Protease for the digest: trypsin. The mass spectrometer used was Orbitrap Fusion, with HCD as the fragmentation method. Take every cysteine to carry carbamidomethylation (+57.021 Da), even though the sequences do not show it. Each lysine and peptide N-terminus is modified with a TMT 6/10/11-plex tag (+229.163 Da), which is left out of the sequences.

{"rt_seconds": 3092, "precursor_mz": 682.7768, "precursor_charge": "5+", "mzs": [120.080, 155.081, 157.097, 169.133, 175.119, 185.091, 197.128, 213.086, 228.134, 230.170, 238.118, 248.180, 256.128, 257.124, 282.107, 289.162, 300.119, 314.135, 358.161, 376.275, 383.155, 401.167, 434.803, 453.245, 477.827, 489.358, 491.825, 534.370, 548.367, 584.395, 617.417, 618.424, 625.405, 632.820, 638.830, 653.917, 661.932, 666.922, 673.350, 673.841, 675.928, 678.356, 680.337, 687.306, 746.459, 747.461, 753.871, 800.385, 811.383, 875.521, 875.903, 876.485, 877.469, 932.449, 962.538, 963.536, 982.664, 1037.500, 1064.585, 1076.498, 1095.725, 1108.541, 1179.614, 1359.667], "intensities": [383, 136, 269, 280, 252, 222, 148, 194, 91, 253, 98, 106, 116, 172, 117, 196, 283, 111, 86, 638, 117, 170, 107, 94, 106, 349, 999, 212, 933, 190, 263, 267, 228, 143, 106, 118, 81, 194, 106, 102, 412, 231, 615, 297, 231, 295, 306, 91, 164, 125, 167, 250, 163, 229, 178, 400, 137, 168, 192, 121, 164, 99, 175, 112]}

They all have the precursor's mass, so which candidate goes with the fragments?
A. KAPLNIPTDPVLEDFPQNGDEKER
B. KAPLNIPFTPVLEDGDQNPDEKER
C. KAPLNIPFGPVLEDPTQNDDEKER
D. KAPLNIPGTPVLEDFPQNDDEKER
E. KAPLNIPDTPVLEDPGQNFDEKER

D; KAPLNIPGTPVLEDFPQNDDEKER. Ion types: b and y; matched: 7 for A, 9 for B, 8 for C, 14 for D and 7 for E.

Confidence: 0.99
Identified fragments:
120.080  imm. F
175.119  y1
230.170  tag ion
238.118  internal PGT-H2O
256.128  internal PGT
358.161  internal LED
434.803  b4++
453.245  y5++
491.825  b5++
548.367  b6++
625.405  b8++
666.922  b9-H2O++
675.928  b9++
680.337  y9++
753.871  y10++
811.383  y11++
875.903  y12++
932.449  y13++
1095.725  b6
1359.667  y9